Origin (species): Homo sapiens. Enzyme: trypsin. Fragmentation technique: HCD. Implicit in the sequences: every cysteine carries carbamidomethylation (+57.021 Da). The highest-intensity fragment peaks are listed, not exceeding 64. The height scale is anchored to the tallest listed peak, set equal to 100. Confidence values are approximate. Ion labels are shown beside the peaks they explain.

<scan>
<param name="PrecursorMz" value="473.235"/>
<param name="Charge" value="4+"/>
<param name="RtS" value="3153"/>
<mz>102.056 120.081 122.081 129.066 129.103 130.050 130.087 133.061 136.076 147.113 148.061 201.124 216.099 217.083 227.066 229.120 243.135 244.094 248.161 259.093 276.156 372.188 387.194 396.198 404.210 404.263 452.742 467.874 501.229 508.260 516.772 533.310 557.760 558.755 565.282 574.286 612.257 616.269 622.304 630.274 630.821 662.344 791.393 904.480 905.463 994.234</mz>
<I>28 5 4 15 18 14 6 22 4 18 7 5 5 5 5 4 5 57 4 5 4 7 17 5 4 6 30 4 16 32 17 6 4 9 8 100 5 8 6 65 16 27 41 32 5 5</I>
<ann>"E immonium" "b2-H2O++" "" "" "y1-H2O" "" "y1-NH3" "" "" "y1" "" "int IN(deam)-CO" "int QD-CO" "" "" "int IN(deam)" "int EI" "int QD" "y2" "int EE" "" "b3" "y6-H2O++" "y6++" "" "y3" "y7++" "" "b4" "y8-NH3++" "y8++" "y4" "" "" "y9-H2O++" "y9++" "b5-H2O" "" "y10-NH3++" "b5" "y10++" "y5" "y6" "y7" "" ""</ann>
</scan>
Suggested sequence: KQDEEIN(deam)QIEEERTK, good, 95%
Elemental formula: C77H128N22O33
Monoisotopic mass: 1888.9014 Da
Backbone bonds with an ion: 12 of 14
Source protein: SH2 domain-containing protein 4A (SH2D4A, Q9H788)
Protein positions: 206-220
Species: Homo sapiens